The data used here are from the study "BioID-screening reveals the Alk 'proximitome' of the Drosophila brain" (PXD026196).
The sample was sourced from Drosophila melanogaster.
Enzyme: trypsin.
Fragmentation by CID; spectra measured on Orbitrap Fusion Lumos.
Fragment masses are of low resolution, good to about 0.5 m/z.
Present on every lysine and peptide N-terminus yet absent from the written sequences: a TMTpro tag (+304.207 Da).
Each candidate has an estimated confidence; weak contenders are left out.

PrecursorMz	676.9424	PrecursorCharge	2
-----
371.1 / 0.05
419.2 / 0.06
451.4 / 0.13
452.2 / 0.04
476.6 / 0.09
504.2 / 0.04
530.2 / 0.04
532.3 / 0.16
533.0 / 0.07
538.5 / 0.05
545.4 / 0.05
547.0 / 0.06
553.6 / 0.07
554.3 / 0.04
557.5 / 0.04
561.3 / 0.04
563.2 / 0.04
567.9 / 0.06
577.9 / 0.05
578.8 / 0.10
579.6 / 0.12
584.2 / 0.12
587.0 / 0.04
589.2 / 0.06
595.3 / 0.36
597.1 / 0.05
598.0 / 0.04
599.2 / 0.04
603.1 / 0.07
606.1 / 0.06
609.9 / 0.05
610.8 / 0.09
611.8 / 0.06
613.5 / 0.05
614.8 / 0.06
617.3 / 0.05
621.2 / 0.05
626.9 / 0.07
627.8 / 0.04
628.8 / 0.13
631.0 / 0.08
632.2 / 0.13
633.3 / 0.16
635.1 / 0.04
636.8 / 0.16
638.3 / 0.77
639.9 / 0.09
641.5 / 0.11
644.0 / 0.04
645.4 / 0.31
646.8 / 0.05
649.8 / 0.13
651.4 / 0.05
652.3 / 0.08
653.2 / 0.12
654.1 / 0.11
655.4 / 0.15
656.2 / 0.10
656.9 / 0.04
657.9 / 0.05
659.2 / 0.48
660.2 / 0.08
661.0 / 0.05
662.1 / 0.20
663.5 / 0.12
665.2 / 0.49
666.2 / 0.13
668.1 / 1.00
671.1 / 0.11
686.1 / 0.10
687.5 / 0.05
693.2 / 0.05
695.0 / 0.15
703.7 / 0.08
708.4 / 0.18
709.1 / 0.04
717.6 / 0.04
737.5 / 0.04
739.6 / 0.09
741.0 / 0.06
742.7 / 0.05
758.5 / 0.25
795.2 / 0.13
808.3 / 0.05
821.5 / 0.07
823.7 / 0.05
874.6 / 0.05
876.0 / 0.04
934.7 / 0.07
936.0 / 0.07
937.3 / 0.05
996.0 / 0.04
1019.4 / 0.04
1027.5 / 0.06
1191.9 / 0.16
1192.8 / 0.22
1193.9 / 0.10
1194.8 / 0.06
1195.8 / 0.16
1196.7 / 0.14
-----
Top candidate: NLLIGSK, very likely
Mods: only the fixed ones | Share of listed intensity explained: 24% | Bonds covered: 6 of 6 | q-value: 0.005 | Measured neutral mass: 1351.870 Da
Fragment annotation:
419.2	b1
451.4	y1
452.2	y1+i
504.2	a2
532.3	b2
538.5	y2
595.3	y3
645.4	b3
668.1	p-H2O²⁺
708.4	y4
758.5	b4
821.5	y5